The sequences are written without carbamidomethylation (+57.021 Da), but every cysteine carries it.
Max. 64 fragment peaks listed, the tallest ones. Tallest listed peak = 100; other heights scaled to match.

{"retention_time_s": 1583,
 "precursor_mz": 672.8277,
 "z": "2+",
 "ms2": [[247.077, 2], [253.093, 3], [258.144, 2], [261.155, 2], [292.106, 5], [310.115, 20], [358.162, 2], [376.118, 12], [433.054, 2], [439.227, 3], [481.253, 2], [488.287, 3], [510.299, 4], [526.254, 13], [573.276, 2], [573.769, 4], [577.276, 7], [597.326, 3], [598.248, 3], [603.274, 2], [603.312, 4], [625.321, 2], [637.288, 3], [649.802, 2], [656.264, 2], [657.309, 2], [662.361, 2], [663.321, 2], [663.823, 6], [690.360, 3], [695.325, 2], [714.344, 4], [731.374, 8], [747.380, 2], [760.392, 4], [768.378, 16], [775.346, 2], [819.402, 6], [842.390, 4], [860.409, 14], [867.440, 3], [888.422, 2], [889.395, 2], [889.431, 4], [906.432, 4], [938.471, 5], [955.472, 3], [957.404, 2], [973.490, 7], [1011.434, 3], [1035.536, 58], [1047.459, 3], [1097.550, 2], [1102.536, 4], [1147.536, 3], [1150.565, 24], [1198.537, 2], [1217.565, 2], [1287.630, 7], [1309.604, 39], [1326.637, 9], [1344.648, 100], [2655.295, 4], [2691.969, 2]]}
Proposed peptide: GHDPAVLESYEK (99%)
PTMs: none
Calculated monoisotopic mass: 1343.6357 Da
Precursor error: +3.8 ppm
Explained intensity: 60%
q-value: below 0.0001
Observed mass: 1343.641 Da
Annotated peaks: 258.144 is y2-H2O | 292.106 is b3-H2O | 310.115 is b3 | 526.254 is y4 | 577.276 is b6 | 597.326 is PAVLES internal | 637.288 is y5-H2O | 662.361 is a7 | 663.823 is p-H2O^2+ | 690.360 is b7 | 768.378 is y6 | 819.402 is b8 | 867.440 is y7 | 888.422 is b9-H2O | 906.432 is b9 | 1035.536 is y9 | 1150.565 is y10 | 1198.537 is b11 | 1287.630 is y11 | 1344.648 is p

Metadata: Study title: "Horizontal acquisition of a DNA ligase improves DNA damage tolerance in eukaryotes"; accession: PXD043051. Origin (species): Adineta vaga. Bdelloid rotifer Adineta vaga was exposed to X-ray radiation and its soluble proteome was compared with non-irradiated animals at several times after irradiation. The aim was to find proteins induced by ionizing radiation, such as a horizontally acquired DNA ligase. Sample details: material: whole animal soluble protein extract. The enzyme used for digestion was trypsin. The instrument was timsTOF Pro.